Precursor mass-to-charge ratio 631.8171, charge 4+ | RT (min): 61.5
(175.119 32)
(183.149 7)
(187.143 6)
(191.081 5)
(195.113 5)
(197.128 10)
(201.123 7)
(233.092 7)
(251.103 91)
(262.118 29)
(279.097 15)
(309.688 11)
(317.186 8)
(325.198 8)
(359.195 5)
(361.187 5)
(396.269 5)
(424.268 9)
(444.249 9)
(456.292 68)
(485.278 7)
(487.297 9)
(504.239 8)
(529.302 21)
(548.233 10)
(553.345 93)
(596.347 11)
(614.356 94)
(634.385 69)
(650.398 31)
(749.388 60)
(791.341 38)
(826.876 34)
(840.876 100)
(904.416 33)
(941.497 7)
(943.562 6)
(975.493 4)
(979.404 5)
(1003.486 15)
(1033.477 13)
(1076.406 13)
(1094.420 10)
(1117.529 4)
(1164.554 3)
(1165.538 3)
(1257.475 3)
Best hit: DYYDRMYSYPARVPPPPPIAR
Estimated probability: 90%
Modifications: none
Calculated mass: 2523.2369 Da
Error: +0.9 ppm
Bond coverage: 9 of 20
From protein: Heterogeneous nuclear ribonucleoproteins C1/C2 (Hnrnpc, Q9Z204)
Species: Mus musculus
Measured neutral mass: 2523.239 Da
Explained peaks:
- b13++, 840.876
- y5, 553.345
- a2, 251.103
- y12++, 634.385
- y4, 456.292
- y19+++, 749.388
- b12++, 791.341
- y1, 175.119
- y6, 650.398
- b2, 279.097
- b8-H2O, 1076.406
- internal-VP, 197.128
- b8, 1094.420
- internal-PARV, 424.268
- y6-NH3++, 317.186
- internal-PAR, 325.198
- internal-PP, 195.113
- b9, 1257.475

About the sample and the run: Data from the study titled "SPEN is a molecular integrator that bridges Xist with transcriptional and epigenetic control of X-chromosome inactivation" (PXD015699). organism=Mus musculus. Sample details: material: nuclear extract; extract: GFP-trap immunoprecipitate. Digestion: trypsin. Run on Q Exactive HF-X, fragmented with HCD.